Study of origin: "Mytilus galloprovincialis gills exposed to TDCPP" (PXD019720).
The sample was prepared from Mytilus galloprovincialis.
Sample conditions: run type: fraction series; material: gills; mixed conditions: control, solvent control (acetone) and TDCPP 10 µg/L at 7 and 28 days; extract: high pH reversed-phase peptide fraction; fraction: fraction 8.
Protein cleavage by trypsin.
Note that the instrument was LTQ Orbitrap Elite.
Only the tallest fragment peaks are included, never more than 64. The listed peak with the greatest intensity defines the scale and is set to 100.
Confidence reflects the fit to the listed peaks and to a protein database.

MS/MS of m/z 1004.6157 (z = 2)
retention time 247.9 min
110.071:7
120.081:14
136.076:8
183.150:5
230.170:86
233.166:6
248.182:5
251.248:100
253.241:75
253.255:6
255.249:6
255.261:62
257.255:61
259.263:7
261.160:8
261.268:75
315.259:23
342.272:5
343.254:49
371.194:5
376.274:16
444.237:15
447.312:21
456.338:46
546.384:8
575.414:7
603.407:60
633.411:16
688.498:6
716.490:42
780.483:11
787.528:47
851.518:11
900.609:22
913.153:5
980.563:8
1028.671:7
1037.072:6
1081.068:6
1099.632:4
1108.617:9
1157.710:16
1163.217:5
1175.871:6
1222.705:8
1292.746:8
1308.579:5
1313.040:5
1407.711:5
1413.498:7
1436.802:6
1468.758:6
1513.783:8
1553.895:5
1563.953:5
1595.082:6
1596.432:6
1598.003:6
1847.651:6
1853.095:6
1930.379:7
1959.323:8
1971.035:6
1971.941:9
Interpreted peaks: 120.08 F immonium, 230.17 cleaved tag, 315.26 a1, 343.25 b1, 371.19 int LQE, 376.27 y1, 447.31 y2, 456.34 b2, 546.38 y3, 575.41 a3, 603.41 b3, 633.41 y4, 688.50 a4, 716.49 b4, 780.48 y5, 787.53 b5, 851.52 y6, 900.61 b6, 980.56 y7, 1028.67 b7, 1108.62 y8, 1157.71 b8, 1292.75 y10
Likeliest peptide: [TMT6plex]-IIFLALQEAFSVAK[TMT6plex] - 99%
Modifications: a TMT 6/10/11-plex tag on the N-terminus and a TMT 6/10/11-plex tag on K14 | Monoisotopic mass: 2007.2174 Da | Mass error: -0.3 ppm | Bonds covered: 13 of 13 | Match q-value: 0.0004 | Protein's organism: Mytilus galloprovincialis